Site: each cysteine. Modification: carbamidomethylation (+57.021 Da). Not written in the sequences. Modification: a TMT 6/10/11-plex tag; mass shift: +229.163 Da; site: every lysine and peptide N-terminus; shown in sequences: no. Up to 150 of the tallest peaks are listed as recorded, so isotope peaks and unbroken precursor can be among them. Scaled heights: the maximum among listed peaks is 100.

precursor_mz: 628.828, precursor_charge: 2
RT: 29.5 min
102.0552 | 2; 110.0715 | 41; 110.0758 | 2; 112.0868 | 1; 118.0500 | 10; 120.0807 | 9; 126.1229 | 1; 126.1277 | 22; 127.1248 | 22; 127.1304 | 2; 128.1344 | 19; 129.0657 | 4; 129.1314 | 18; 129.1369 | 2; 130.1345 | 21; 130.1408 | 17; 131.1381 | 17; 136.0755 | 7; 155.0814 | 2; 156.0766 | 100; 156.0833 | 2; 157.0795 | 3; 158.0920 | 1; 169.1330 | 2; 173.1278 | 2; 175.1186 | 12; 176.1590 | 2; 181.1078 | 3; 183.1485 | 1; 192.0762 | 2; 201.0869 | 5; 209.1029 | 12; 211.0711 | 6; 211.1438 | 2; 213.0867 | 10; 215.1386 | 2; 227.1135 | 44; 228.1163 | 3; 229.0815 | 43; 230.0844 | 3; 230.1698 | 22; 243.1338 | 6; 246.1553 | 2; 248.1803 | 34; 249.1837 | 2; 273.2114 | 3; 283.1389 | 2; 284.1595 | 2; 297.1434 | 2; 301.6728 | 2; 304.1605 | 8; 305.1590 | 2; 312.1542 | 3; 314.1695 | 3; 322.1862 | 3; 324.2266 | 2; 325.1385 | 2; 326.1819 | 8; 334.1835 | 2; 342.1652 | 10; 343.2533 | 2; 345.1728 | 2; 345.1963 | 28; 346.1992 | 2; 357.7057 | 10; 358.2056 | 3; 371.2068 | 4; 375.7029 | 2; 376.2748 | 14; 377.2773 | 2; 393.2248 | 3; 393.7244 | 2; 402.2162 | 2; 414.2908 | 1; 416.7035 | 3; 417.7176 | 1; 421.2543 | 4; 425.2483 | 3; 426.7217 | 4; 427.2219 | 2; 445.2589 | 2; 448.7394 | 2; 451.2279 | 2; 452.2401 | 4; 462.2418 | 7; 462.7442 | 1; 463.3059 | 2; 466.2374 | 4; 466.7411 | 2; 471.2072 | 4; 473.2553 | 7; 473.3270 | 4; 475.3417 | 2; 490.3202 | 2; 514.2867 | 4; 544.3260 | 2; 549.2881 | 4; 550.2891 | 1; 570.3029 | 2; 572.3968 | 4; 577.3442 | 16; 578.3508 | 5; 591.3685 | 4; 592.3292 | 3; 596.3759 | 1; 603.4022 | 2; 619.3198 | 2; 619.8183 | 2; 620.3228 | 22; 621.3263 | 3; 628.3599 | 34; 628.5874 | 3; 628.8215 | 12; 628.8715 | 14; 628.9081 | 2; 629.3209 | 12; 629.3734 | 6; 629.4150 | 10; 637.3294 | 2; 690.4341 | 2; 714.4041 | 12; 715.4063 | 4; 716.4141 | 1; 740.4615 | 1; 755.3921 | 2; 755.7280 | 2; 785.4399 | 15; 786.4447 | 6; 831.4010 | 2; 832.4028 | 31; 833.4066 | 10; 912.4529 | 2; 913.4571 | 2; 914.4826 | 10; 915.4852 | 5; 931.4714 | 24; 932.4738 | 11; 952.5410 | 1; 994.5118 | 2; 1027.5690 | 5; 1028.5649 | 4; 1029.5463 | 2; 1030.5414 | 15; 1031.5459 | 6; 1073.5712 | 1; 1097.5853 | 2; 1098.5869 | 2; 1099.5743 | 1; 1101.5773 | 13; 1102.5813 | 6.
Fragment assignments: 156.0766 = y1 | 227.1135 = y2 | 326.1819 = y3 | 425.2483 = y4 | 637.3294 = y6 | 912.4529 = y9 | 345.1963 = b1 | 402.2162 = b2 | 549.2881 = b3 | 620.3228 = b4 | 832.4028 = b6 | 931.4714 = b7 | 1030.5414 = b8 | 1101.5773 = b9 | 209.1029 = y2-H2O | 619.3198 = y6-H2O | 592.3292 = a4 | 619.8183 = precursor-H2O 2+ | 213.0867 = int. PD | 312.1542 = int. PDV | 314.1695 = int. DVV | 110.0715 = imm(H) | 120.0807 = imm(F) | 230.1698 = cleaved tag | 126.1229 = reporter | 126.1277 = reporter | 127.1248 = reporter | 127.1304 = reporter | 128.1344 = reporter | 129.1314 = reporter | 129.1369 = reporter | 130.1345 = reporter | 130.1408 = reporter | 131.1381 = reporter | 157.0795 = y1 isotope | 228.1163 = y2 isotope | 346.1992 = b1 isotope | 550.2891 = b3 isotope | 621.3263 = b4 isotope | 833.4066 = b6 isotope | 913.4571 = y9 isotope | 932.4738 = b7 isotope | 1031.5459 = b8 isotope | 1102.5813 = b9 isotope
Matches:
1) DGFAPDVVAH | very high, 99%
Chemical formula: C54[13C]4H86N13[15N]O17
Theoretical neutral mass: 1255.6400 Da
Backbone bonds with an ion: 8 of 9
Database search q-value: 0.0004
Protein: 2-amino-3,7-dideoxy-D-threo-hept-6-ulosonate synthase (DQK91_05050, A0A6P1ZKA1)
Protein positions: 154-163
Order not fixed by the main ion series: P5-D6

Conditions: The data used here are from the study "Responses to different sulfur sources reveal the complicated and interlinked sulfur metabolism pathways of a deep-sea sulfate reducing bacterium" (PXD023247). The sample analysed here came from Oceanidesulfovibrio marinus. Conditions of this sample: run type: fraction series; strain: CS1; material: cells. Enzyme used for proteolysis: trypsin. The spectra come from Q Exactive Plus, and fragmentation was by HCD.